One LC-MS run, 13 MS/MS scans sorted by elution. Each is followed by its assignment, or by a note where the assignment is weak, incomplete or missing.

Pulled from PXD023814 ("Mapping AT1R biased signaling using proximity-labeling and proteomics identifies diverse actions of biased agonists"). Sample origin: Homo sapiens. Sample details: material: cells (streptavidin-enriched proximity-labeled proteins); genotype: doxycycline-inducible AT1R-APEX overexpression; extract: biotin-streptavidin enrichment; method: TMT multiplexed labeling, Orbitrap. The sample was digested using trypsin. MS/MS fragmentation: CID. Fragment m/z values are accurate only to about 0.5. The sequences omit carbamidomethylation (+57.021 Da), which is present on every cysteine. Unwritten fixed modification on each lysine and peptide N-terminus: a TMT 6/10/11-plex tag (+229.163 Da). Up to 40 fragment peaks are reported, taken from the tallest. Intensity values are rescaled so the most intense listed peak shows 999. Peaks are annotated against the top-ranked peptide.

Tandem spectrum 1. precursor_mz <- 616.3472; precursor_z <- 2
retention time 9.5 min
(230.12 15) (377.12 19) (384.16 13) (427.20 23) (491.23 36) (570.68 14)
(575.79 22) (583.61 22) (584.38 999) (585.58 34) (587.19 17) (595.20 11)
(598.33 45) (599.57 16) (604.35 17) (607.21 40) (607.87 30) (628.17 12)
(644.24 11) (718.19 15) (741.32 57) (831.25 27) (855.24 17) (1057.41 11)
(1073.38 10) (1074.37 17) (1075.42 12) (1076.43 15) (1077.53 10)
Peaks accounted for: 741.32 = y6, 491.23 = b2, 607.21 = parent-18^2+
Assignment: M(+15.99)NPGPGGK
Posterior probability: 90%
Share of listed intensity explained: 8%; Bond coverage: 1 of 7; Protein: Reduced folate transporter (SLC19A1, P41440)

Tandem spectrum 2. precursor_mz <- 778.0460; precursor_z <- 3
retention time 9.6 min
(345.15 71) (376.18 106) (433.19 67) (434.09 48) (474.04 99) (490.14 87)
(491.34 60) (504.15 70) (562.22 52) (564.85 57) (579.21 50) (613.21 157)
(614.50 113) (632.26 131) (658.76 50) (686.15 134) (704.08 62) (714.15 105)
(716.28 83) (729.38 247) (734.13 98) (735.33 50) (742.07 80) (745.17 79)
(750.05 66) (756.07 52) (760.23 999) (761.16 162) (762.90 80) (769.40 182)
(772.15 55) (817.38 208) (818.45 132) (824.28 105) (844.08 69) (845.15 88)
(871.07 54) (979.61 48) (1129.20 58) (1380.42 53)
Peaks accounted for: 376.18 = y1, 504.15 = y2, 632.26 = y3, 760.23 = y4, 817.38 = y5, 824.28 = y12^2+, 345.15 = b1, 474.04 = b2, 686.15 = b4, 564.85 = b8^2+, 614.50 = y14-18^3+ or y14-17^3+, 761.16 = y4 isotope, 818.45 = y5 isotope
Assignment: DEPDNAQEYSHGQQQK
Posterior probability: 99%
Share of listed intensity explained: 52%; Bond coverage: 9 of 15; Protein: Zinc finger MYM-type protein 4 (ZMYM4, Q5VZL5)

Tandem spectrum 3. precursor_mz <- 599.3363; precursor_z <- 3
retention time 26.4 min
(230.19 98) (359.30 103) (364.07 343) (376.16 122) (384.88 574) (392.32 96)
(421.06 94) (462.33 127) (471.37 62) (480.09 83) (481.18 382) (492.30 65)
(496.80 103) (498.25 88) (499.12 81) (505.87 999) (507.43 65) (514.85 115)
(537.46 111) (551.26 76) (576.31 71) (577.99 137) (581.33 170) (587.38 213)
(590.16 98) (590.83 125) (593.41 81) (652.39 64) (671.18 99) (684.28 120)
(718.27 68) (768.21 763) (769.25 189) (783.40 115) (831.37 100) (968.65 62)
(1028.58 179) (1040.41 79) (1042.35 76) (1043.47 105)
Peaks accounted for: 359.30 = y3, 671.18 = y6, 384.88 = y7^2+, 507.43 = y10^2+, 684.28 = b4, 783.40 = b5, 392.32 = b5^2+, 471.37 = b7^2+, 1028.58 = b8, 514.85 = b8^2+, 498.25 = y10-18^2+, 462.33 = b7-18^2+, 505.87 = b8-18^2+, 768.21 = y7 or b13^2+, 593.41 = parent-18^3+
Assignment: QVNIVGTSPPSQPSR
Posterior probability: 90%
Share of listed intensity explained: 54%; Bond coverage: 6 of 14; Protein: Protein sidekick-2 (SDK2, Q58EX2)

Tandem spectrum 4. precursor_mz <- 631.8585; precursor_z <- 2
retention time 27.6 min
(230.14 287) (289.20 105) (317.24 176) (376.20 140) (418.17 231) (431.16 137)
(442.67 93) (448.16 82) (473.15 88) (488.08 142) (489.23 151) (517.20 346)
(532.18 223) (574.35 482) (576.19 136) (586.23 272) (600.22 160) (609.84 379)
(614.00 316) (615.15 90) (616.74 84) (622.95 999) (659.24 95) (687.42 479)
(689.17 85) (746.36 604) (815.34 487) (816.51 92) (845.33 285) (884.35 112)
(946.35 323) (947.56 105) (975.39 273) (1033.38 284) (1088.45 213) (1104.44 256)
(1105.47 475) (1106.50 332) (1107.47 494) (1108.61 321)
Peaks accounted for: 448.16 = y3, 576.19 = y4, 689.17 = y5, 746.36 = y6, 845.33 = y7, 946.35 = y8, 317.24 = b1, 418.17 = b2, 517.20 = b3, 574.35 = b4, 687.42 = b5, 815.34 = b6, 975.39 = b7, 1088.45 = b8, 431.16 = y3-17, 289.20 = a1, 489.23 = a3, 622.95 = parent-18^2+, 816.51 = b6 isotope
Assignment: STVGLQCLR
Posterior probability: 99%
Share of listed intensity explained: 55%; Bond coverage: 8 of 8; Protein: SH3 domain-binding protein 4 (SH3BP4, Q9P0V3)

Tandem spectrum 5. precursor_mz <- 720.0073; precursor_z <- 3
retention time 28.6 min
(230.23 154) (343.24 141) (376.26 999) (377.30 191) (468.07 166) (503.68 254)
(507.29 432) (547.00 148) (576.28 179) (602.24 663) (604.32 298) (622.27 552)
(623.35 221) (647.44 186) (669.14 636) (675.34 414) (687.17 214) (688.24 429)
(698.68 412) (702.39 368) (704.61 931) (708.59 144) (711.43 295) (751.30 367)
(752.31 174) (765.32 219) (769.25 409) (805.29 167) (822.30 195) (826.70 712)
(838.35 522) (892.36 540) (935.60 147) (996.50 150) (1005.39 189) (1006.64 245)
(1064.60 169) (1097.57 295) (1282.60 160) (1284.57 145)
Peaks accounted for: 376.26 = y1, 507.29 = y2, 622.27 = y3, 751.30 = y4, 822.30 = y5, 576.28 = b3, 1005.39 = b7, 503.68 = b7^2+, 547.00 = b8^2+, 669.14 = b10^2+, 704.61 = b11^2+, 769.25 = b12^2+, 826.70 = b13^2+, 892.36 = b14^2+, 805.29 = b5 or y5-17, 377.30 = y1 isotope, 623.35 = y3 isotope, 752.31 = y4 isotope
Assignment: SQMTQEASDEAEDMK
Posterior probability: 99%
Share of listed intensity explained: 55%; Bond coverage: 8 of 14; Protein: Ankycorbin (RAI14, Q9P0K7)

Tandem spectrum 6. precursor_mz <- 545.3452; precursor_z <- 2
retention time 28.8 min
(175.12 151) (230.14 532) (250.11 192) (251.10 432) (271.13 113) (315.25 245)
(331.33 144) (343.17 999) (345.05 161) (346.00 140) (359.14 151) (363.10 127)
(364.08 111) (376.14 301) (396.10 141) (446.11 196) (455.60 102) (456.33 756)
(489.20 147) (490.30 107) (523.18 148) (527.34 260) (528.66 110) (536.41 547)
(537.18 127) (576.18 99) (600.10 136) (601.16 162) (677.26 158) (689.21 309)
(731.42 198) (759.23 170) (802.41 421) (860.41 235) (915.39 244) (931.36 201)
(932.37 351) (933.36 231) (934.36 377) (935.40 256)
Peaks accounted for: 175.12 = y1, 601.16 = y5, 759.23 = y7, 489.20 = b3, 576.18 = b4, 689.21 = b5, 802.41 = b6, 915.39 = b7, 536.41 = parent-18^2+
Assignment: TSASIILR
Posterior probability: 80%

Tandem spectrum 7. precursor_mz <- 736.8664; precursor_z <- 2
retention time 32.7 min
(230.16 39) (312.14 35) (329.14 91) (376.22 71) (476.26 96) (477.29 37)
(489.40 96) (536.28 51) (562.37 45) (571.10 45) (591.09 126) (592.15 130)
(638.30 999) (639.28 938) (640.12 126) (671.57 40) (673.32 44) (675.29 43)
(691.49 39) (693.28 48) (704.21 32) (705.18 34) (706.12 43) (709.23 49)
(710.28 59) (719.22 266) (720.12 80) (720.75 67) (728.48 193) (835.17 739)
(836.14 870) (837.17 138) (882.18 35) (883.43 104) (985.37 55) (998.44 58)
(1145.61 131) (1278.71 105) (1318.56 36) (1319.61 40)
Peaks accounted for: 329.14 = y3, 638.30 = y6, 882.18 = y8, 476.26 = b2, 591.09 = b3, 835.17 = b5, 312.14 = y3-17, 477.29 = b2 isotope
Assignment: MDDEDPLVPGR
Posterior probability: 95%
Share of listed intensity explained: 34%; Bond coverage: 4 of 10; Protein: Non-receptor tyrosine-protein kinase TYK2 (TYK2, P29597)

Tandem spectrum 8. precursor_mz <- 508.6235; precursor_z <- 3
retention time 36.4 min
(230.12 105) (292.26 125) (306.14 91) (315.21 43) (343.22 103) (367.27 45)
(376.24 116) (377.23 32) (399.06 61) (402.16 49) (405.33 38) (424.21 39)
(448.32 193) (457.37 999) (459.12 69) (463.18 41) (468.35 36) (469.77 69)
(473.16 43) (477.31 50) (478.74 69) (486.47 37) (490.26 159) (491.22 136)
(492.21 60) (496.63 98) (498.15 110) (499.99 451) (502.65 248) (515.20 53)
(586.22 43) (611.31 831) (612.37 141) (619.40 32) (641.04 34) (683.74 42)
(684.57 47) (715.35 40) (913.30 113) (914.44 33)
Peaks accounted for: 402.16 = y3, 515.20 = y4, 586.22 = y5, 715.35 = y6, 913.30 = y8, 457.37 = y8^2+, 367.27 = b1, 498.15 = b2, 611.31 = b3, 306.14 = b3^2+, 405.33 = b5^2+, 469.77 = b6^2+, 448.32 = y8-18^2+, 496.63 = b7-18^2+ or b7-17^2+, 502.65 = parent-18^3+, 612.37 = b3 isotope, 914.44 = y8 isotope
Assignment: HMIPTEALQVR
Posterior probability: 99%
Share of listed intensity explained: 62%; Bond coverage: 7 of 10; Protein: Rho guanine nucleotide exchange factor TIAM1 (TIAM1, Q13009)

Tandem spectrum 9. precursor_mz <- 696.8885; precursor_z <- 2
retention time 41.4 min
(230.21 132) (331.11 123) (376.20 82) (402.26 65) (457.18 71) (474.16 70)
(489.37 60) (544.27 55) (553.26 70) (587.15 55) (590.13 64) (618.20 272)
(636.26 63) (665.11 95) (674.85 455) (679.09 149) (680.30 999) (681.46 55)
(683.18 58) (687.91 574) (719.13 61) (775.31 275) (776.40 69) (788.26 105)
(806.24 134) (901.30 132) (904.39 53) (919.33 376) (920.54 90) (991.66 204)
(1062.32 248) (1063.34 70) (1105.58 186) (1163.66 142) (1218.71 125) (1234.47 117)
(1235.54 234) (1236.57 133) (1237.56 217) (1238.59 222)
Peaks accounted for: 474.16 = y3, 587.15 = y4, 775.31 = y6, 904.39 = y7, 991.66 = y8, 1062.32 = y9, 331.11 = b1, 402.26 = b2, 489.37 = b3, 618.20 = b4, 719.13 = b5, 806.24 = b6, 919.33 = b7, 1105.58 = b8, 1218.71 = b9, 457.18 = y3-17, 788.26 = b6-18, 901.30 = b7-18, 590.13 = a4, 687.91 = parent-18^2+, 776.40 = y6 isotope, 1063.34 = y9 isotope
Assignment: TASETSLWLR
Posterior probability: 99%
Share of listed intensity explained: 50%; Bond coverage: 9 of 9; Protein: Protein sidekick-2 (SDK2, Q58EX2)

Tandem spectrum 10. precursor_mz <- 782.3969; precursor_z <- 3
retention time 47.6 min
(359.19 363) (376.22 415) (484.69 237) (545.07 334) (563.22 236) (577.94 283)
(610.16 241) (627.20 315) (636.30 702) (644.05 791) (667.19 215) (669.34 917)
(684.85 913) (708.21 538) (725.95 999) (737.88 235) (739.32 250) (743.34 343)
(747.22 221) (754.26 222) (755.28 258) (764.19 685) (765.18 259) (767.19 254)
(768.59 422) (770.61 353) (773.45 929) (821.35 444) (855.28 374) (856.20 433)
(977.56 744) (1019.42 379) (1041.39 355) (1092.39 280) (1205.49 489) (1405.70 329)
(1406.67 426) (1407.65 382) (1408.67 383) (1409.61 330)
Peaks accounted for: 376.22 = y1, 636.30 = y3, 977.56 = y6, 1092.39 = y7, 484.69 = b6^2+, 577.94 = b7^2+, 627.20 = b8^2+, 684.85 = b9^2+, 855.28 = b12^2+
Assignment: HM(+15.99)FHVAWVDPEDPYK
Posterior probability: 90%
Share of listed intensity explained: 25%; Bond coverage: 6 of 14; Protein: Acetyl-CoA carboxylase 1 (ACACA, Q13085)

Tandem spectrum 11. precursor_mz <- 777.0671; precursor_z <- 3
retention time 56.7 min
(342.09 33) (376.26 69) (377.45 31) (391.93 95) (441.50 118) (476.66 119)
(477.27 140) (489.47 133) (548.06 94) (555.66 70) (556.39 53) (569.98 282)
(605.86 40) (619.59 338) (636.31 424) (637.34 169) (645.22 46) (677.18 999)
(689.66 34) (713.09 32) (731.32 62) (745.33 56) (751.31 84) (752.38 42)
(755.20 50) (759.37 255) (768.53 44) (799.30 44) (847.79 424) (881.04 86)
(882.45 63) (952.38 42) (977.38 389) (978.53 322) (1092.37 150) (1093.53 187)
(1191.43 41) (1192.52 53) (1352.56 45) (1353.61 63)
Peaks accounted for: 636.31 = y3, 751.31 = y4, 977.38 = y6, 489.47 = y6^2+, 1092.37 = y7, 1191.43 = y8, 645.22 = b3, 391.93 = b4^2+, 441.50 = b5^2+, 952.38 = b6, 476.66 = b6^2+, 569.98 = b7^2+, 619.59 = b8^2+, 1352.56 = b9, 677.18 = b9^2+, 847.79 = b12^2+, 637.34 = y3 isotope, 752.38 = y4 isotope
Assignment: HMFHVAWVDPEDPYK
Posterior probability: 99%
Share of listed intensity explained: 68%; Bond coverage: 9 of 14; Protein: Acetyl-CoA carboxylase 1 (ACACA, Q13085)

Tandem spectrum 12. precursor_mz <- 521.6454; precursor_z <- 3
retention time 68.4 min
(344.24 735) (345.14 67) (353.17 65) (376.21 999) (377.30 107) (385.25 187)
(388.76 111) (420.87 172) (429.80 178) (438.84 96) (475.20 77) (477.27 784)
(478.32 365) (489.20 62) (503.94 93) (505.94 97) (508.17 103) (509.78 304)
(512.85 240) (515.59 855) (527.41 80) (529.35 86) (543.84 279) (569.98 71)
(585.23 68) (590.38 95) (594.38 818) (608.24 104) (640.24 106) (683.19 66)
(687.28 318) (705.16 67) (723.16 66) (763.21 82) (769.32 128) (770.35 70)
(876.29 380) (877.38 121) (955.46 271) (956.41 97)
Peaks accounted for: 376.21 = y1, 477.27 = y2, 608.24 = y3, 723.16 = y4, 527.41 = b3, 640.24 = b4, 769.32 = b5, 385.25 = b5^2+, 420.87 = b6^2+, 955.46 = b7, 543.84 = b8^2+, 594.38 = b9^2+, 388.76 = y5-18^2+, 509.78 = y7-18^2+, 585.23 = b9-18^2+, 515.59 = parent-18^3+, 377.30 = y1 isotope, 770.35 = b5 isotope, 956.41 = b7 isotope
Assignment: ILALEADMTK
Posterior probability: 99%
Share of listed intensity explained: 62%; Bond coverage: 7 of 9

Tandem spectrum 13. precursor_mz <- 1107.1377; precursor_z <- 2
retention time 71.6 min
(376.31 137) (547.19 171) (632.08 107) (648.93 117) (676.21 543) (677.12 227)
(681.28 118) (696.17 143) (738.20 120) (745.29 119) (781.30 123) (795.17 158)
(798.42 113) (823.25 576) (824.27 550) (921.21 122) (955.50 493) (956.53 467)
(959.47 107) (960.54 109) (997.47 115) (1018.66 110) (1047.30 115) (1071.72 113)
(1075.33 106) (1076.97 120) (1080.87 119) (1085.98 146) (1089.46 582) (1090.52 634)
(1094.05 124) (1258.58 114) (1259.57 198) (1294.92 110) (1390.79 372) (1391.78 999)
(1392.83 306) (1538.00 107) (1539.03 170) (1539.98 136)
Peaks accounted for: 376.31 = y1, 745.29 = y4, 955.50 = y6, 1390.79 = y10, 696.17 = y10^2+, 1538.00 = y11, 547.19 = b3, 676.21 = b4, 823.25 = b5, 1258.58 = b9, 677.12 = b4 isotope
Assignment: STEEFPPLQPILQQK
Posterior probability: 95%
Share of listed intensity explained: 32%; Bond coverage: 6 of 14; Protein: Integrin alpha-4 (ITGA4, P13612)